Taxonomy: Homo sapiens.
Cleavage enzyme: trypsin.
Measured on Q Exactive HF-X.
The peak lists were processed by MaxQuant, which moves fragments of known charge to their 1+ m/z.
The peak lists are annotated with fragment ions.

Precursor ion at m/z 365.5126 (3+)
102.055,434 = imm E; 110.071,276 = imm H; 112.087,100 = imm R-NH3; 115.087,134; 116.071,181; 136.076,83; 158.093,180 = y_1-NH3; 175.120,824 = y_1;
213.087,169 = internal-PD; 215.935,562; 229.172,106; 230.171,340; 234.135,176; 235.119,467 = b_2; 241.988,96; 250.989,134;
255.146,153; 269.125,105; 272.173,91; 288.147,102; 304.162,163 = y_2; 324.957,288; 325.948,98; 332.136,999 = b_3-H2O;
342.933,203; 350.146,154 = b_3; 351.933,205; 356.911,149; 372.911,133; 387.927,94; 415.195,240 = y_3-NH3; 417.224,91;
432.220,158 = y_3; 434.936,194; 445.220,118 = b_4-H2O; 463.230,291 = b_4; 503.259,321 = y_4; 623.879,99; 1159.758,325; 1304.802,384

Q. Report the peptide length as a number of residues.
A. A total of 9 residues.

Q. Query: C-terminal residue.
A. Arginine, symbol R.

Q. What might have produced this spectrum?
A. HPDIEAQER
Reliability: 0.99

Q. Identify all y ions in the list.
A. y1, y2, y3 and y4.

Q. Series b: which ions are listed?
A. b2, b3 and b4.

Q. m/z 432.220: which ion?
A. m/z 432.220: y_3, the last 3 residues (QER), charge 1+.

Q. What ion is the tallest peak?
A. Peak m/z 332.136 -> b_3-H2O: the first 3 residues (HPD), charge 1+ after loss of water.